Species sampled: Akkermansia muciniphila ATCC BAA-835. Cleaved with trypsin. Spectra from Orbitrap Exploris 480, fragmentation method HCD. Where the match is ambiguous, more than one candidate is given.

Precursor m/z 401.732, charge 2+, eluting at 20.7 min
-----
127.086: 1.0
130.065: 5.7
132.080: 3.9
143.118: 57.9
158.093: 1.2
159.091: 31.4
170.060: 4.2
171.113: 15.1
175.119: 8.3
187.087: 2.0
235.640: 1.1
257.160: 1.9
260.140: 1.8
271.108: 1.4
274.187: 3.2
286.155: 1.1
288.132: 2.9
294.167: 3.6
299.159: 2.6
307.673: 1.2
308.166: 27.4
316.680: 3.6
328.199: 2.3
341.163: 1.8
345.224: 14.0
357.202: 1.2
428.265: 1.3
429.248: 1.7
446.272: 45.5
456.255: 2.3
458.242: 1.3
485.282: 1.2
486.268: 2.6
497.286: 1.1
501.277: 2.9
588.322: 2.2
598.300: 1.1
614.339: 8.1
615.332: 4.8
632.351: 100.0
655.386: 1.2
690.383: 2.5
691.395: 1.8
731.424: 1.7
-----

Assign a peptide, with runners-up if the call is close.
{"AVWTAVR": 0.99}

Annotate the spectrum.
a2 (143.118), y1-17 (158.093), imm. W (159.091), b2 (171.113), y1 (175.119), y2-17 (257.160), internal WT-28 (260.140), y2 (274.187), internal VW (286.155), internal WT (288.132), y5-18^2 (307.673), y5-17^2 (308.166), y5^2 (316.680), y3-17 (328.199), y3 (345.224), y4-18 (428.265), y4-17 (429.248), y4 (446.272), b4 (458.242), y5-18 (614.339), y5 (632.351), y6 (731.424)

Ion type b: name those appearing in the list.
b2 and b4.